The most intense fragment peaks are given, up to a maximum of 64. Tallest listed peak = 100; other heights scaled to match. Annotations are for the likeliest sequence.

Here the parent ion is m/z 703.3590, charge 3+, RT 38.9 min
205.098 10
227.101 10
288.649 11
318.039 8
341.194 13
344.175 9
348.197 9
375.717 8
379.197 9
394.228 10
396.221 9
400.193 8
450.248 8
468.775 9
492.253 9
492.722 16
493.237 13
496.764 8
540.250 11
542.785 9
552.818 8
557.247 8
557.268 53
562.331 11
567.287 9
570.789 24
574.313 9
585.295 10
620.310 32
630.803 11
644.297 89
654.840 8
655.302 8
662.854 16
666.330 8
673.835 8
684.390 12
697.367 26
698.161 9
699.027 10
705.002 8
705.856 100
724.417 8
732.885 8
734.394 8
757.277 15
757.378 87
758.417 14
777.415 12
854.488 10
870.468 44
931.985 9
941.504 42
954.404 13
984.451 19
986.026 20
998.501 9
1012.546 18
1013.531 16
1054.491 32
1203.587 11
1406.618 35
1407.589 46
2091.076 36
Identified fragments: 341.194 = y3 +HGK, 557.268 = y5 +SE, 644.297 = y6 +S, 757.378 = y7 +L, 379.197 = y7(2+), 870.468 = y8 +L, 941.504 = y9 +A, 1012.546 = y10 +A, 732.885 = b13(2+), 540.250 = y5-NH3, 697.367 = p-H2O(3+)
Best candidate: LLEVHM[Oxidation]DELAALLSSEHGK (confidence 90%)
Elemental formula: C91H150N24O31S; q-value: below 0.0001; Measured neutral mass: 2107.055 Da; Stretches of unproven order: L1-L9, S15-E16, H17-K19

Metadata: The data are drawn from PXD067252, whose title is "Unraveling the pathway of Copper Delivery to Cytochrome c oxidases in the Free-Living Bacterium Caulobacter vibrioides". Origin (species): Caulobacter vibrioides NA1000. Sample conditions: strain: NA1000; material: whole cells. Proteins were digested with trypsin. Tandem mass spectra were obtained on timsTOF Pro.